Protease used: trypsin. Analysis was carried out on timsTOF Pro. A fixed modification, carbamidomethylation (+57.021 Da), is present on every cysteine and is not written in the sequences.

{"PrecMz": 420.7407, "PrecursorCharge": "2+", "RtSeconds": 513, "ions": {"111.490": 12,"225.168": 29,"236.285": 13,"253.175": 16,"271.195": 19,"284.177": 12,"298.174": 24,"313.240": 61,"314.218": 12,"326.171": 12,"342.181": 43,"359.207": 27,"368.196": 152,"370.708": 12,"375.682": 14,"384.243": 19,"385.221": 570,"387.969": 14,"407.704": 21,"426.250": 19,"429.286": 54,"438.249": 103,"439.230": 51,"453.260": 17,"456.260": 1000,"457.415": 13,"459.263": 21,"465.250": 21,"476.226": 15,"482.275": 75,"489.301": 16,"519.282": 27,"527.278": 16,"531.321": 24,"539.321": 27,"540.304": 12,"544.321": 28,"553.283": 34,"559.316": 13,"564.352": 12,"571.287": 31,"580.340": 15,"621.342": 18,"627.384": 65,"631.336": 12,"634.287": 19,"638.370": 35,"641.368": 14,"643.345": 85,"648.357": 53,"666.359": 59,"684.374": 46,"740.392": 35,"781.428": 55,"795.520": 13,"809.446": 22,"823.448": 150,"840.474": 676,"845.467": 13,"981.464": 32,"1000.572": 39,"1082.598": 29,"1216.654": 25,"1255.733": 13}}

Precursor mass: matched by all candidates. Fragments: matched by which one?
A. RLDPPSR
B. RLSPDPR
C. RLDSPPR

Answer A: RLDPPSR. Matching the b and y ions to the spectrum gives 7 for A, 3 for B and 5 for C.

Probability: 0.99
Labelled peaks: y3 (359.207), y4 (456.260), y5 (571.287), y6 (684.374), b3 (385.221), b4 (482.275), b6 (666.359), y3-NH3 (342.181), y4-H2O (438.249), y4-NH3 (439.230), y5-H2O (553.283), b3-NH3 (368.196), b4-NH3 (465.250), b6-H2O (648.357), a6 (638.370), p (840.474), int(LDP) (326.171)